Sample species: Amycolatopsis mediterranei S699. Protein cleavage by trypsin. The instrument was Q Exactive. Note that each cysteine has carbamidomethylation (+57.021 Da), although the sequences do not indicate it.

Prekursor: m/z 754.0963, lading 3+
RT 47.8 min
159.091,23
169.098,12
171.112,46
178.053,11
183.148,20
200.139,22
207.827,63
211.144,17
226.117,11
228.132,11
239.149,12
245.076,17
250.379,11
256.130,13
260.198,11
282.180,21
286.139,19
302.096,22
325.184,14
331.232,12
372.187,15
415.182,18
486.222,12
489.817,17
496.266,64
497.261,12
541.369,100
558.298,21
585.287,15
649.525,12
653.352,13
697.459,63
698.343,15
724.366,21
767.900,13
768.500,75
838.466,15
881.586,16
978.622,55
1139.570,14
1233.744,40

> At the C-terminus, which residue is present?
Lysine, i.e. K.

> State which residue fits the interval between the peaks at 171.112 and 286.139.
Gap 115.027: aspartate (D), residue mass 115.027.

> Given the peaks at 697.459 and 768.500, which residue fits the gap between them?
Peak-to-peak difference 71.041; matches alanine (A), residue mass 71.037.

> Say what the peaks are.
{"y2 +LK": 260.198, "y3 +A": 331.232, "y5 +PL": 541.369, "y7 +GV": 697.459, "y8 +A": 768.500, "y9 +L": 881.586, "y10 +P": 978.622, "y10^2": 489.817, "y13 +PAS": 1233.744, "b2 +AV": 171.112, "b3 +D": 286.139, "b4 +E": 415.182, "b6 +GL": 585.287, "int(AP)": 169.098, "int(PL-28)": 183.148, "int(KA)": 200.139, "int(PL)": 211.144, "int(AGV)": 228.132, "int(DE)": 245.076, "int(PAS)": 256.130, "int(PLA)": 282.180, "int(DEG)": 302.096, "int(AGVP)": 325.184, "int(ADGK)": 372.187}

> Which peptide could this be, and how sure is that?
{"AVDEGLADGKAPASPLAGVPLALK": "90%"}

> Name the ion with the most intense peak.
The signal at m/z 541.369 is annotated y5: the last 5 residues (PLALK), charge 1+.